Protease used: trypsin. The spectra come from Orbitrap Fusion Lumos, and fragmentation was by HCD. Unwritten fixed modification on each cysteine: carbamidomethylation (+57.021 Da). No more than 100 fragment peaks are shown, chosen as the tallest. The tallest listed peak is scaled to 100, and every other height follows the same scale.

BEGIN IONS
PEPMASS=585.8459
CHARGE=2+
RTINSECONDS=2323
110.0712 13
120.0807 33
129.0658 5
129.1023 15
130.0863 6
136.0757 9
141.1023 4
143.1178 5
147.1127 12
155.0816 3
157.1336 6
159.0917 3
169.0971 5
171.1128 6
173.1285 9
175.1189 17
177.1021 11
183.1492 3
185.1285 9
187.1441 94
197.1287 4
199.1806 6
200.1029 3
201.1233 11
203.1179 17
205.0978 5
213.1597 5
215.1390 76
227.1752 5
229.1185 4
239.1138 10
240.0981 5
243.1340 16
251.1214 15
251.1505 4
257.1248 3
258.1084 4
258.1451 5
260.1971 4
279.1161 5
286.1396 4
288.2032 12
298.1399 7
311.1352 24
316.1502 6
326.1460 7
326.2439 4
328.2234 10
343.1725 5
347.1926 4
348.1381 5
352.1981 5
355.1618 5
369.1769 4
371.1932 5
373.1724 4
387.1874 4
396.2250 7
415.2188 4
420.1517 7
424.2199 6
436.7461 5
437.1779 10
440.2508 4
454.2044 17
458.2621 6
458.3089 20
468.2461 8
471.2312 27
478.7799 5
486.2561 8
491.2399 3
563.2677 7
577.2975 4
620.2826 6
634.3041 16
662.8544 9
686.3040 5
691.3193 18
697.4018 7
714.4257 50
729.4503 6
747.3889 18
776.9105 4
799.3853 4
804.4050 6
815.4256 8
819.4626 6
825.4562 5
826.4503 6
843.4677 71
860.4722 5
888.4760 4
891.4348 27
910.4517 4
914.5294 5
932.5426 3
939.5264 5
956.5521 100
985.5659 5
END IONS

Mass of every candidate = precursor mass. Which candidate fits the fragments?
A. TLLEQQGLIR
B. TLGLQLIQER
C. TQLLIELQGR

Answer: A
For the b and y ions, the match counts are 9 for A, 4 for B and 1 for C.

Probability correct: 99%
Labelled peaks: 143.1178 = internal GL-CO; 171.1128 = internal GL; 175.1189 = y(1); 187.1441 = a(2); 197.1287 = b(2)-H2O; 199.1806 = internal LL-CO; 215.1390 = b(2); 227.1752 = internal LL; 240.0981 = internal EQ-H2O; 243.1340 = internal LE; 257.1248 = internal QQ; 258.1084 = internal EQ; 288.2032 = y(2); 328.2234 = b(3); 371.1932 = internal LEQ; 458.3089 = y(4); 478.7799 = y(8)++; 697.4018 = y(6)-NH3; 714.4257 = y(6); 825.4562 = y(7)-H2O; 843.4677 = y(7); 939.5264 = y(8)-NH3; 956.5521 = y(8)